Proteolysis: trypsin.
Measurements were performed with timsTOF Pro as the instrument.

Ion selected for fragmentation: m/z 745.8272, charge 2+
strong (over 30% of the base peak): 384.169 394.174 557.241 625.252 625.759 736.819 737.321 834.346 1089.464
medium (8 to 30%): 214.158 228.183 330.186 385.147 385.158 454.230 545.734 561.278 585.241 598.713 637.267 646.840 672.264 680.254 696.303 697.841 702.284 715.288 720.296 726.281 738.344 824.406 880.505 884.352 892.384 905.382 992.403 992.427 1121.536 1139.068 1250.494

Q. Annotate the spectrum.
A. 394.174 = y3 | 557.241 = y4 | 720.296 = y5 | 834.346 = y6 | 905.382 = y7 | 992.403 = y8 | 1089.464 = y9 | 625.252 = y10(2+) | 702.284 = y5-H2O | 384.169 = b3-H2O | 385.158 = b3-NH3 | 214.158 = a2 | 736.819 = prec-H2O(2+) | 737.321 = prec-NH3(2+) | 625.759 = y10(2+)+i

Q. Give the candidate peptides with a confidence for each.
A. QLC[+57.0215]PSANYYSC[+57.0215]K
Probability correct: 99%